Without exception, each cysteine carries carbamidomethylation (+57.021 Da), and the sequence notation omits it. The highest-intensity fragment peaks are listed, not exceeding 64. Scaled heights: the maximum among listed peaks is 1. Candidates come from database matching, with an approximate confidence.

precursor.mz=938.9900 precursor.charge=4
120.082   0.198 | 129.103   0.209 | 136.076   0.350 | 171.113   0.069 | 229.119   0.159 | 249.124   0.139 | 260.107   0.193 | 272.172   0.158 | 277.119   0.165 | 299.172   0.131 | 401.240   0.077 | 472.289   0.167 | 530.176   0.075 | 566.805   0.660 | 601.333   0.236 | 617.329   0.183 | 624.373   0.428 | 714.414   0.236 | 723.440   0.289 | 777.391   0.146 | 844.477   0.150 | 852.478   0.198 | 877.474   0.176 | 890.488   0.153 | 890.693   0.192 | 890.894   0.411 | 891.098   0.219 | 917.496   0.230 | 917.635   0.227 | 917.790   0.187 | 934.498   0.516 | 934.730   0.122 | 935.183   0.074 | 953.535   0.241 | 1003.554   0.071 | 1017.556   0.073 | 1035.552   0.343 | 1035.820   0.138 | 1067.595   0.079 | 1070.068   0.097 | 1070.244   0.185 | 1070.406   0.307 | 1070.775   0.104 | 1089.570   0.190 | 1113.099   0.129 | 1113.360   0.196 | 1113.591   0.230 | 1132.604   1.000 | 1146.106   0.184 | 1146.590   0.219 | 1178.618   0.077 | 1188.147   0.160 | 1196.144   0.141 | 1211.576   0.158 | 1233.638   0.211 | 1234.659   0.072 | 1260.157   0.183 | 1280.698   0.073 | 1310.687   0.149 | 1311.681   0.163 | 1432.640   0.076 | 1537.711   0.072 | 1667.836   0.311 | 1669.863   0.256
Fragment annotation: y2 +PR = 272.172, y4 +SL = 472.289, y5 +E = 601.333, y6 +I = 714.414, y7 +Y = 877.474, y8 +G = 934.498, y9 +T = 1035.552, y10 +P = 1132.604, y10(2+) = 566.805, y11 +T = 1233.638, y11(2+) = 617.329, b20(2+) = 1146.590, b21(2+) +V = 1196.144, parent-NH3(4+) = 934.730, imm(Y) = 136.076
Best hit: [+42.0106]-VQMMQNPQILAALQERLDGLVETPTGYIESLPR
Certainty: 0.90
Modified residues: acetylation on the N-terminus
Formula: C164H270N44O52S2
Theoretical neutral mass: 3751.9277 Da
Source protein: Nucleosome assembly protein 1-like 1 (NAP1L1, P55209)
Species: Homo sapiens
Measured neutral mass: 3751.931 Da

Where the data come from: Species sampled: Homo sapiens. Fragmentation type: HCD.